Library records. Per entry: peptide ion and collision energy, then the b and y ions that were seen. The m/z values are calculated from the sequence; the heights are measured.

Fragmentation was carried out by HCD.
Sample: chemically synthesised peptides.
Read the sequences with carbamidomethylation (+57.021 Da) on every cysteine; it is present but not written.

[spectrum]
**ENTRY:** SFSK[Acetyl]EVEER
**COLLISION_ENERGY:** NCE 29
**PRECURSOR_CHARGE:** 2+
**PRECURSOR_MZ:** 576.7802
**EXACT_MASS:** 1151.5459
#Ion m/z,Abundance,Annotation
175.119,110,y1
235.108,290,b2
304.162,120,y2
322.140,40,b3
416.214,90,y6^2
433.204,200,y3
459.730,240,y7^2
532.273,330,y4
533.264,100,y8^2
621.288,30,b5
661.315,669,y5
720.356,10,b6
831.421,270,y6
918.453,999,y7

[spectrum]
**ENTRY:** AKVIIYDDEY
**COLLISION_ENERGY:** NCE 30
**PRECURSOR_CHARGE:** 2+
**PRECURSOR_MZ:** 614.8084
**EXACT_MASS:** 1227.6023
#Ion m/z,Abundance,Annotation
182.081,999,y1
200.139,250,b2
299.208,240,b3
311.124,60,y2
412.292,490,b4
426.151,40,y3
525.376,410,b5
688.439,180,b6
704.241,90,y5
803.466,80,b7
817.325,50,y6
918.493,230,b8
1047.536,240,b9

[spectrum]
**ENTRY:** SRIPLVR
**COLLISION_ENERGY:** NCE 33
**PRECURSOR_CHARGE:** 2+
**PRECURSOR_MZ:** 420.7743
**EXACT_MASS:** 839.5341
#Ion m/z,Abundance,Annotation
175.119,769,y1
227.642,80,b4^2
242.666,110,y4^2
244.140,240,b2
274.187,40,y2
299.208,20,y5^2
357.224,200,b3
377.258,50,y6^2
387.271,50,y3
454.277,20,b4
484.324,999,y4
567.361,569,b5
597.408,460,y5
666.430,300,b6

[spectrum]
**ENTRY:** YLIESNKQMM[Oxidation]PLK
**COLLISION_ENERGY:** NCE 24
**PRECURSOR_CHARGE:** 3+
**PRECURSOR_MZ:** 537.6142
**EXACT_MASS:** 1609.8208
#Ion m/z,Abundance,Annotation
147.113,20,y1
277.155,210,b2
357.250,20,y3
390.239,10,b3
503.265,10,y8^2
546.781,100,y9^2
611.302,220,y10^2
635.326,10,y5
667.844,999,y11^2
724.386,180,y12^2
763.384,20,y6

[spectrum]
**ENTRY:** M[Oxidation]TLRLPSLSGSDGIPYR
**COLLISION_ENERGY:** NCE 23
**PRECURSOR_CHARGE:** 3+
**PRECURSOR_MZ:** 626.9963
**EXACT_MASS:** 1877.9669
#Ion m/z,Abundance,Annotation
175.119,62,y1
218.121,62,y3^2
249.090,187,b2
408.226,125,b7^2
435.235,999,y3
464.768,187,b8^2
476.230,125,y9^2
508.284,250,b9^2
536.795,62,b10^2
548.319,125,y4
580.311,62,b11^2
605.341,437,y5
624.815,62,y12^2
631.360,187,b5
637.824,125,b12^2
666.335,312,b13^2
681.357,125,y13^2
720.367,312,y6
722.877,125,b14^2
759.407,62,y14^2
807.400,250,y7
815.444,250,b7
815.949,125,y15^2
864.421,437,y8
928.528,250,b8
951.453,375,y9
1015.560,62,b9

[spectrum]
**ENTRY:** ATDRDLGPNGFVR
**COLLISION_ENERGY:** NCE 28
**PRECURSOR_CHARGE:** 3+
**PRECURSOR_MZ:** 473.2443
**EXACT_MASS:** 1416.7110
#Ion m/z,Abundance,Annotation
173.092,70,b2
175.119,70,y1
211.132,10,y3^2
274.187,80,y2
280.127,20,b5^2
345.190,490,y6^2
365.180,110,b7^2
373.701,80,y7^2
413.706,20,b8^2
421.256,80,y3
444.220,20,b4
478.277,450,y4
499.239,20,b10^2
559.247,170,b5
565.807,80,y10^2
592.320,480,y5
623.320,420,y11^2
672.331,300,b6
673.844,310,y12^2
689.373,230,y6
729.353,999,b7
746.394,110,y7
997.470,10,b10

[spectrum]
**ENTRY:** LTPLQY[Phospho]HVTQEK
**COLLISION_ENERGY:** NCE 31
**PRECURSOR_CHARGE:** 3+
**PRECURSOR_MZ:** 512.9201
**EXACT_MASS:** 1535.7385
#Ion m/z,Abundance,Annotation
147.113,110,y1
215.139,240,b2
276.155,60,y2
404.214,30,y3
492.713,40,y7^2
505.262,180,y4
556.742,150,y8^2
604.330,80,y5
613.284,370,y9^2
661.811,999,y10^2
712.334,60,y11^2
741.389,80,y6
984.419,110,y7
1112.477,70,y8
1225.561,30,y9

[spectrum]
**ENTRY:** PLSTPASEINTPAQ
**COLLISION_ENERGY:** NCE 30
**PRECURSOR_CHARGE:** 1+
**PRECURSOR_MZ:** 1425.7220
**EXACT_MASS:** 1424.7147
#Ion m/z,Abundance,Annotation
147.076,141,y1
211.144,304,b2
298.176,217,b3
315.166,999,y3
399.224,413,b4
416.214,532,y4
567.314,239,b6
654.346,250,b7
783.388,988,b8
896.472,739,b9
1010.515,793,b10
1027.505,749,y10
1111.563,771,b11

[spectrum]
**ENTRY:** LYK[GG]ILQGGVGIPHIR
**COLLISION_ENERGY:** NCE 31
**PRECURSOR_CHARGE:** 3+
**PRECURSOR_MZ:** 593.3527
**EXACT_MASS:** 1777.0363
#Ion m/z,Abundance,Annotation
144.605,20,y2^2
175.119,100,y1
261.661,280,y4^2
277.155,60,b2
288.203,50,y2
346.714,30,y6^2
425.262,60,y3
453.269,40,y9^2
517.299,50,y10^2
519.293,140,b3
522.315,999,y4
572.330,50,b10^2
573.841,40,y11^2
630.383,60,y12^2
632.377,90,b4
692.420,450,y6
745.461,80,b5
751.452,140,y13^2
832.983,80,y14^2
848.510,60,y8
905.532,210,y9
987.562,80,b8
1033.590,60,y10
1143.652,110,b10

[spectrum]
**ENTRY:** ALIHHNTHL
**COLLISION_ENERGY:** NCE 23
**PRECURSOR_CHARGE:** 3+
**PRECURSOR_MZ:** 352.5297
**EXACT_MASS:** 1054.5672
#Ion m/z,Abundance,Annotation
132.102,50,y1
185.128,100,b2
269.161,60,y2
311.159,60,y5^2
370.208,40,y3
379.688,779,y6^2
436.230,999,y7^2
484.251,90,y4
492.772,440,y8^2
621.310,390,y5
758.369,60,y6
787.421,10,b7

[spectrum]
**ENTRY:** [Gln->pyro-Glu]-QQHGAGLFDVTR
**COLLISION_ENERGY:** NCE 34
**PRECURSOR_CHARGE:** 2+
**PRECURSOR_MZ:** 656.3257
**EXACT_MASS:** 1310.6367
#Ion m/z,Abundance,Annotation
175.119,290,y1
240.098,80,b2
276.167,130,y2
375.235,649,y3
377.157,779,b3
434.178,759,b4
490.262,170,y4
505.215,340,b5
536.780,839,y10^2
562.237,240,b6
637.330,270,y5
675.321,120,b7
750.414,110,y6
807.436,569,y7
822.389,30,b8
878.473,370,y8
935.495,999,y9
937.416,130,b9
1036.485,20,b10
1072.553,60,y10

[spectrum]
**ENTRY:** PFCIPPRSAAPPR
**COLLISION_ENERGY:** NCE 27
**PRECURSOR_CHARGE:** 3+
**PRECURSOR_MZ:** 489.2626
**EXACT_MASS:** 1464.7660
#Ion m/z,Abundance,Annotation
175.119,40,y1
245.128,150,b2
272.172,20,y2
405.159,130,b3
426.246,20,y8^2
474.772,589,y9^2
531.314,250,y10^2
549.282,20,b10^2
611.330,999,y11^2
684.864,649,y12^2